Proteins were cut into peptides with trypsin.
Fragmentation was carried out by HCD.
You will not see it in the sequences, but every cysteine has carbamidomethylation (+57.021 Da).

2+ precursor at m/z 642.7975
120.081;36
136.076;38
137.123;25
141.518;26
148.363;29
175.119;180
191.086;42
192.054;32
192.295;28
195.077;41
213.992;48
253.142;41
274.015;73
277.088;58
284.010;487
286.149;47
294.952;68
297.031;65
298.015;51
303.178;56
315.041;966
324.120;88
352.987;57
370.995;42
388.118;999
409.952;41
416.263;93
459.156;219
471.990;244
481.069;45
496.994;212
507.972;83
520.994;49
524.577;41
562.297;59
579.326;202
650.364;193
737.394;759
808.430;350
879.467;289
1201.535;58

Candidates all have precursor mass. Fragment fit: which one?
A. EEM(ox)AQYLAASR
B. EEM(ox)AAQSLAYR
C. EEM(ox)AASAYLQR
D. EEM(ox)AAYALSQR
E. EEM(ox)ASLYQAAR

EEM(ox)AASAYLQR (C).

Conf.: 0.99
Assignments: 136.076: imm(Y); 175.119: y1; 277.088: internal EM(ox); 286.149: y2-NH3; 303.178: y2; 388.118: b3-H2O; 416.263: y3; 459.156: b4-H2O; 562.297: y4-NH3; 579.326: y4; 650.364: y5; 737.394: y6; 808.430: y7; 879.467: y8